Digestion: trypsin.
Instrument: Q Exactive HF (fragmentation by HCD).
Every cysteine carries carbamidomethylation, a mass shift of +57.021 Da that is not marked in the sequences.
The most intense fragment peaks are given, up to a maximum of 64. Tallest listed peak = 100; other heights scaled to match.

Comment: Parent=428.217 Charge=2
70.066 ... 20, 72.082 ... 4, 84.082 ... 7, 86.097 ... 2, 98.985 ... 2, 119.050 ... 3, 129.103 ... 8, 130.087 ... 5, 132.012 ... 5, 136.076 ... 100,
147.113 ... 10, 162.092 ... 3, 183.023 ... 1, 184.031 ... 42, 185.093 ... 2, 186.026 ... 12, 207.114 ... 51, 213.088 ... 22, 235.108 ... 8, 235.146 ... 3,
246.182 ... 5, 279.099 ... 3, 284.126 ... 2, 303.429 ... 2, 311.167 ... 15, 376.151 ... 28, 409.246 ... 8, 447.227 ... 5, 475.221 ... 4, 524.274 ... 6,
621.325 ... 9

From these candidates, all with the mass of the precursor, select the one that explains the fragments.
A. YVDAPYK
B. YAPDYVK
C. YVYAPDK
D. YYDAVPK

Option B. The b and y ions that match come to 1 for A, 7 for B, 1 for C and 1 for D.

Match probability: 99%
Assigned peaks: 70.066: imm(P); 72.082: imm(V); 84.082: imm(K-NH3); 129.103: y1-H2O; 130.087: y1-NH3; 136.076: imm(Y); 147.113: y1; 185.093: int(PD-CO); 207.114: a2; 213.088: int(PD); 235.108: b2; 246.182: y2; 279.099: int(DY); 284.126: int(APD); 311.167: y5(2+); 376.151: int(PDY); 409.246: y3; 475.221: int(PDYV); 524.274: y4; 621.325: y5